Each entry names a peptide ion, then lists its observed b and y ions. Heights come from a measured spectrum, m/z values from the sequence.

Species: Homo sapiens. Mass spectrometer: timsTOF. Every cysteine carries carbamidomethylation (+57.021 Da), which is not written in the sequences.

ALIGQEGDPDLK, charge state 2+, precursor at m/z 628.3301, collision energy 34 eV
	958.448  10000 y9
	773.368  5869 y7
	669.357  5596 b7
	1071.532  5322 y10
	644.325  5044 y6
	472.277  4863 y4
	355.234  4678 b4
	298.213  4404 b3
	587.304  2385 y5
	881.436  2294 b9

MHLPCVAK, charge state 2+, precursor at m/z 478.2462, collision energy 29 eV
	574.302  10000 y5
	317.218  7363 y3
	687.386  5566 y6
	218.150  5356 y2
	824.445  3892 y7
	269.107  3054 b2
	382.191  2930 b3
	477.249  2175 y4
	639.274  1465 b5

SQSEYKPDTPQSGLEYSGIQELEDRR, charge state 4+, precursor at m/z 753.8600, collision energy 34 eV
	601.810  10000 y10^2
	567.259  8135 b10^2
	935.411  7910 b8
	683.341  7314 y11^2
	216.098  7163 b2
	432.173  6641 b4
	988.987  6641 y17^2
	674.804  5747 b12^2
	723.331  5747 b6
	832.916  5225 y14^2
	876.432  5073 y15^2
	945.475  4851 y7
	331.220  4402 y2
	631.288  4402 b11^2
	940.461  4253 y16^2
	575.290  4031 y4
	747.863  3730 y12^2
	703.315  3208 b13^2
	824.378  3208 b15^2
	1036.458  2986 b9
	1145.551  2761 y20^2
	804.405  2462 y13^2
	820.384  1418 b7

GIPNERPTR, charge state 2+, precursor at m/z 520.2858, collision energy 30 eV
	529.320  10000 y4
	511.251  8364 b5
	772.406  8276 y6
	667.352  8188 b6
	869.459  7847 y7
	373.219  7412 y3
	865.453  5947 b8
	658.363  3103 y5
	764.405  3018 b7

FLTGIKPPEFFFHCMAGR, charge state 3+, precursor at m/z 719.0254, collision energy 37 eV
	731.308  10000 y6
	748.334  8315 y12^2
	513.226  7290 y8^2
	897.434  5723 y15^2
	699.808  5361 y11^2
	439.692  5059 y7^2
	812.382  4758 y13^2
	594.249  4639 y5
	1495.661  4458 y12
	947.958  3977 y16^2
	362.207  3374 b3
	757.461  3132 b7
	434.218  3071 y4
	878.376  3071 y7
	983.556  2891 b9
	1277.693  2710 b11
	1025.444  2410 y8
	532.313  2289 b5
	419.229  2169 b4
	1130.625  1326 b10

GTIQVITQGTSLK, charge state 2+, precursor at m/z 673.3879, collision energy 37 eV
	847.488  10000 y8
	734.404  6592 y7
	946.557  5288 y9
	1074.615  2710 y10
	505.298  2266 y5
	499.287  1702 b5
	633.357  1595 y6
	400.219  1439 b4
	347.229  1002 y3
	272.160  736 b3
	448.277  732 y4
	612.372  492 b6
	1086.579  401 b11
	260.197  339 y2
	841.478  306 b8
	713.419  248 b7
	1187.699  98 y11
	898.499  76 b9

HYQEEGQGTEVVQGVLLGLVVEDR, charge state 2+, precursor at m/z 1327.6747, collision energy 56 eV
	617.325  10000 y5
	872.353  9438 b7
	730.409  8540 y6
	419.188  7754 y3
	787.431  7754 y7
	1297.747  3259 y12

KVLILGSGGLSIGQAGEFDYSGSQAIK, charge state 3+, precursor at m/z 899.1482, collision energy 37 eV
	459.293  10000 y4
	546.325  9243 y5
	558.272  8555 y10^2
	690.378  8555 y7
	622.793  7798 y11^2
	697.922  7358 b15^2
	835.905  6729 y16^2
	1119.076  6729 b23^2
	662.403  6099 b14^2
	569.863  6040 b12^2
	922.002  5474 b19^2
	603.346  5220 y6
	1025.635  5156 b11
	331.234  5093 y3
	1047.049  4968 b21^2
	790.954  4905 b17^2
	454.339  4529 b4
	260.197  4465 y2
	968.468  4465 y9
	853.441  4402 y8
	1115.537  4214 y10
	1275.166  4087 b26^2
	651.304  4026 y12^2
	1183.105  3962 b24^2
	711.476  3835 b7
	779.363  3711 y15^2
	567.423  3647 b5
	1244.579  3523 y11
	1323.799  3459 b14
	1065.011  3333 y22^2
	1178.095  3271 y24^2
	879.421  3208 y17^2
	938.603  3145 b10
	726.433  3081 b16^2
	1003.533  3081 b20^2
	1075.560  2957 b22^2
	768.498  2642 b8
	864.488  2642 b18^2
	1301.601  2264 y12
	825.519  2139 b9
	1557.718  2139 y15
	1138.719  1824 b12
	1372.638  1761 y13